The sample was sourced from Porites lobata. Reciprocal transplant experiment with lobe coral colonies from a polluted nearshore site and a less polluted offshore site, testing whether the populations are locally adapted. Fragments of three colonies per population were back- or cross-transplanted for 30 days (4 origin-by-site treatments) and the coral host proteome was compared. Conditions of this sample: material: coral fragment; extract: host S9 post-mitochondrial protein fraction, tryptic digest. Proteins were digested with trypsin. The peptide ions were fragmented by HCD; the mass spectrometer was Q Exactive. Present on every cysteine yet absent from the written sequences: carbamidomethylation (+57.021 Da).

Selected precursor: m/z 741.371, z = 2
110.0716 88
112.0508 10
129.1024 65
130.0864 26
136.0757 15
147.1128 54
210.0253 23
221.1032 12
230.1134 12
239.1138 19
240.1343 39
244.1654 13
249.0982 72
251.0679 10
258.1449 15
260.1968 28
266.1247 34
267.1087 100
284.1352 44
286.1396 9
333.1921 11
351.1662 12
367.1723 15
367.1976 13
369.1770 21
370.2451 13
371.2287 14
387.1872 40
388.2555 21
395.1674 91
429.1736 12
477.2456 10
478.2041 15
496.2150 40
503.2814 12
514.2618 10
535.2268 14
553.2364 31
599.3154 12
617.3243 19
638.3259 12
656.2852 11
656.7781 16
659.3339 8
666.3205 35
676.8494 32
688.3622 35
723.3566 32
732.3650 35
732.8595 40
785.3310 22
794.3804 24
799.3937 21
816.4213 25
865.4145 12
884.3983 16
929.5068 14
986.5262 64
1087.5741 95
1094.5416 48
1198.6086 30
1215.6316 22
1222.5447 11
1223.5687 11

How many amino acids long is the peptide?
It has 13 residues.

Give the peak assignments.
y1 147.1128; y2 260.1968; y3 388.2555; y4 503.2814; y5 617.3243; y6 688.3622; y7 816.4213; y8 929.5068; y9 986.5262; y10 1087.5741; y11 1215.6316; y12²⁺ 676.8494; b2 267.1087; b3 395.1674; b4 496.2150; b5 553.2364; b6 666.3205; b7 794.3804; b8 865.4145; b11 1222.5447; y1-H2O 129.1024; y1-NH3 130.0864; y3-H2O 370.2451; y3-NH3 371.2287; y5-H2O 599.3154; y7-NH3 799.3937; y11-NH3 1198.6086; b2-H2O 249.0982; b4-H2O 478.2041; b5-H2O 535.2268; a2 239.1138; a3 367.1723; a6 638.3259; precursor-H2O²⁺ 732.3650; precursor-NH3²⁺ 732.8595; int QT 230.1134; int HQ 266.1247; int QAND 429.1736; H immonium 110.0716

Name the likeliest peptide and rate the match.
(ac)-SHQTGIQANDQLK
Probability correct: 99%

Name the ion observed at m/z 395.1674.
The m/z 395.1674 peak is b3, meaning the first 3 residues (SHQ), charge 1+.

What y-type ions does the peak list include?
y1, y2, y3, y4, y5, y6, y7, y8, y9, y10, y11 and y12.

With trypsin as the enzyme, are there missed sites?
Zero.

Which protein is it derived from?
ADF-H domain-containing protein (PLOB_00006781, A0ABN8QHF5), residues 2 to 14.